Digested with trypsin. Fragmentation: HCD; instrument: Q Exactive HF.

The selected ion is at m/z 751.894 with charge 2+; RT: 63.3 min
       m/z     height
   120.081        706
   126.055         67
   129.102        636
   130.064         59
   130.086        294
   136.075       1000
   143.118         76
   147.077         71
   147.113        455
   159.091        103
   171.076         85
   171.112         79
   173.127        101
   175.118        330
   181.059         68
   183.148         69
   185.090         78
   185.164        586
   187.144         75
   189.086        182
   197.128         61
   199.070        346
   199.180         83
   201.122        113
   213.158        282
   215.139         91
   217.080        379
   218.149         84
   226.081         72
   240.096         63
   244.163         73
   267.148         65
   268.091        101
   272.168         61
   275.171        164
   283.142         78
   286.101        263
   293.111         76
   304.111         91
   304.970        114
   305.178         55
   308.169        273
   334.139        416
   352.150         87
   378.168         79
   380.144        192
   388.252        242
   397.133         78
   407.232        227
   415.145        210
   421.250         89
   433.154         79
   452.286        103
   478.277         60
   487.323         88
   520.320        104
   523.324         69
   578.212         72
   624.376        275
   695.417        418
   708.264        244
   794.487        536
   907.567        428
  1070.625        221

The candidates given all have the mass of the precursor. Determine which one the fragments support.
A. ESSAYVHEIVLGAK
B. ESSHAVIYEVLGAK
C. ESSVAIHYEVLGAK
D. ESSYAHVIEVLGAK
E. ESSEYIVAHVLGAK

Select E (ESSEYIVAHVLGAK).

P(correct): 99%
Labelled peaks:
y1-H2O 129.10
y1-NH3 130.09
immonium Y 136.08
VA-CO internal 143.12
y1 147.11
VA internal 171.11
IV-CO internal 185.16
a2 189.09
b2-H2O 199.07
y2-NH3 201.12
IV internal 213.16
b2 217.08
y2 218.15
y3 275.17
b3-H2O 286.10
EY internal 293.11
b3 304.11
VAH internal 308.17
SEY internal 380.14
y4 388.25
b4-H2O 415.15
IVAH internal 421.25
b4 433.15
y5 487.32
b5-H2O 578.21
y6 624.38
y7 695.42
y8 794.49
y9 907.57
y10 1070.63